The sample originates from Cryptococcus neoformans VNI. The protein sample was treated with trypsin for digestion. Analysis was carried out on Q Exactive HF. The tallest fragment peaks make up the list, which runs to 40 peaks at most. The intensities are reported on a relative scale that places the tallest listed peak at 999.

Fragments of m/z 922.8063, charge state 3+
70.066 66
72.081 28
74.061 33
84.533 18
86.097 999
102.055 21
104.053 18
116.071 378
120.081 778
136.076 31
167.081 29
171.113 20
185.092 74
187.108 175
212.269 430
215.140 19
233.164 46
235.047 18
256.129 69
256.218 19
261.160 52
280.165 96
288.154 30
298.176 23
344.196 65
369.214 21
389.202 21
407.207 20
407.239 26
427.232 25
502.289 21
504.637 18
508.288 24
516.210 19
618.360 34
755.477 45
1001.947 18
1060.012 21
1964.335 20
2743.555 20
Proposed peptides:
1. VIGHTVTSPEHTM[+15.9949]QLLDELFLTTAP - 0.90
Modifications: oxidation on M13 | Formula: C123H196N30O40S | Matched intensity: 73% | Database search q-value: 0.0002 | Taxon: Cryptococcus neoformans | Observed mass: 2765.397 Da
Explained peaks:
116.071,y1+
187.108,y2+
288.154,y3+
389.202,y4+
502.289,y5+
407.239,b4+
508.288,b5+
167.081,int SP-H2O
171.113,int IG
185.092,int SP
215.140,int LT
233.164,int LF-CO
261.160,int LF
70.066,Imm-P
72.081,Imm-V
74.061,Imm-T
86.097,Imm-L/I
102.055,Imm-E
104.053,Imm-M
120.081,Imm-F